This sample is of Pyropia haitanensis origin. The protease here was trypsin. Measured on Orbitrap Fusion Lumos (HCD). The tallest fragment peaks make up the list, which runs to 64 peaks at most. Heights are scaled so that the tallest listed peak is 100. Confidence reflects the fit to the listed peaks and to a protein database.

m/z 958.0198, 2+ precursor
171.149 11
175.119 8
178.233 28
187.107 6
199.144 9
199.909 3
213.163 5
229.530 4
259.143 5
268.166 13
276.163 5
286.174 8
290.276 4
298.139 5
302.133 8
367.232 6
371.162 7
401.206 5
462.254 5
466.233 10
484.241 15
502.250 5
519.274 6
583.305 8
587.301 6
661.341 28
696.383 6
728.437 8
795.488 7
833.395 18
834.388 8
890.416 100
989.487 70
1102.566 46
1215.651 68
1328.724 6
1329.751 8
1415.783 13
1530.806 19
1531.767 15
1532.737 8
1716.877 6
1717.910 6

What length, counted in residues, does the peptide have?
Number of residues: 19.

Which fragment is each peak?
* 175.119 = y(1)+ +R
* 276.163 = y(2)+ +T
* 462.254 = y(3)+ +W
* 519.274 = y(4)+ +G
* 833.395 = y(8)+
* 890.416 = y(9)+ +G
* 989.487 = y(10)+ +V
* 1102.566 = y(11)+ +L
* 1215.651 = y(12)+ +L
* 1328.724 = y(13)+ +I
* 1415.783 = y(14)+ +S
* 1530.806 = y(15)+ +D
* 1716.877 = y(17)+ +SV
* 199.144 = b(2)+ +VV
* 286.174 = b(3)+ +S
* 587.301 = b(6)+ +VDS
* 259.143 = y(2)-NH3+
* 502.250 = y(4)-NH3+
* 268.166 = b(3)-H2O+
* 367.232 = b(4)-H2O+
* 171.149 = a(2)+
* 187.107 = internal VS
* 302.133 = internal SVD
* 401.206 = internal VSVD

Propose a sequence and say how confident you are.
VVSVDSILLVGGADAGWTR
Conf.: 0.98
Could also be: none found

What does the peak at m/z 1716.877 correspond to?
The peak at m/z 1716.877 is the ion y(17)+, which here means the last 17 residues (SVDSILLVGGADAGWTR), charge 1+.

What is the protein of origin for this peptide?
Uncharacterized protein (I4F81_008438, A0ACC3C7G6, Pyropia yezoensis), residues 382 to 400.

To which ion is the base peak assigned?
Peak at m/z 890.416, assigned y(9)+: the last 9 residues (GGADAGWTR), charge 1+.

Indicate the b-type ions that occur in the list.
b2, b3 and b6.